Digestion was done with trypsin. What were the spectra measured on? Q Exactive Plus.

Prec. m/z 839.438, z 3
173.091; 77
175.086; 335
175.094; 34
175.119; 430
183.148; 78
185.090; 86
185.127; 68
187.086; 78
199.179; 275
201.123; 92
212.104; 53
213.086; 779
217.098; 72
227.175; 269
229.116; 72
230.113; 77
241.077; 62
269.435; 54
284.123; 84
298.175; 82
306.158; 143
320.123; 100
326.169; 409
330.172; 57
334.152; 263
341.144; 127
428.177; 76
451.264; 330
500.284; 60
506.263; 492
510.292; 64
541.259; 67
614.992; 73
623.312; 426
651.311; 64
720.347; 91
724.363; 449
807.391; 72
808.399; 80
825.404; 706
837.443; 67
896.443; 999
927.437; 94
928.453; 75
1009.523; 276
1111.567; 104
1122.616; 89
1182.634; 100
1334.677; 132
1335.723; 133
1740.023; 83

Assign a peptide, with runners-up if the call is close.
ILWSPDQSLAAPDLLATTGDYLR
Estimated confidence: high

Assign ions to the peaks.
173.091 (internal-AT), 175.119 (y1), 185.090 (internal-SP), 185.127 (internal-LA), 199.179 (a2), 201.123 (internal-SL), 213.086 (internal-PD), 227.175 (b2), 229.116 (internal-DL), 284.123 (internal-APD), 326.169 (internal-PDL), 341.144 (internal-PDQ), 428.177 (internal-SPDQ), 451.264 (y3), 500.284 (b4), 510.292 (internal-PDLLA), 541.259 (internal-PDQSL), 623.312 (y5), 724.363 (y6), 807.391 (y7-H2O), 825.404 (y7), 896.443 (y8), 1009.523 (y9), 1111.567 (b10), 1122.616 (y10), 1334.677 (y12)

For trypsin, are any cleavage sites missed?
None were missed.

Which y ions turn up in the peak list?
y1, y3, y5, y6, y7, y8, y9, y10 and y12.